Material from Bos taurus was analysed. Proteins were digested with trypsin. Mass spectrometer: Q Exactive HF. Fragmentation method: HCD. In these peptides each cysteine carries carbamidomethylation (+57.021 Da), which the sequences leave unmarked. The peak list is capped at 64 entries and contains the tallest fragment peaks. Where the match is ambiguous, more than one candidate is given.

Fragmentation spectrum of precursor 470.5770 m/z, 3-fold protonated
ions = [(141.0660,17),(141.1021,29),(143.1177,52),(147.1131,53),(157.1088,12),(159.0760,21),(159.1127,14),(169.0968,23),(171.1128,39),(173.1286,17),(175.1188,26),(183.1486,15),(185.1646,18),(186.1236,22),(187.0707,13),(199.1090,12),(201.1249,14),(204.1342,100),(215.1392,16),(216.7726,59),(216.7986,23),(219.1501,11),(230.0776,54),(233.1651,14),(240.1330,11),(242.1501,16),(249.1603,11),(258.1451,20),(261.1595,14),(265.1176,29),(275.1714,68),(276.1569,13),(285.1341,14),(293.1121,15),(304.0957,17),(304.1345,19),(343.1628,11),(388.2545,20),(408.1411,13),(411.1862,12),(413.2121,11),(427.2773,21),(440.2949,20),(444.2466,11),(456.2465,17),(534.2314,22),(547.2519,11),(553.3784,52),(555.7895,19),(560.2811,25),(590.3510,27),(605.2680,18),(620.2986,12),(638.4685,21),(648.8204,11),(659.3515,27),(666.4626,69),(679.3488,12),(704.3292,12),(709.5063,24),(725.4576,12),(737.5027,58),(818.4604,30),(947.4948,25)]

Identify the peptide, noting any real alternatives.
1) LGEYEDISKVEK (99%)

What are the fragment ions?
y(1)	147.1131
y(2)	276.1569
y(5)	590.3510
y(7)	818.4604
y(8)	947.4948
y(9)^2	555.7895
y(11)^2	648.8204
b(2)	171.1128
y(2)-H2O	258.1451
a(2)	143.1177

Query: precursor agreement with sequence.
Calc. m/z 470.5768, error +0.4 ppm.

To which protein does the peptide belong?
Tubulin-folding cofactor B (TBCB, Q5E951), residues 95 to 106.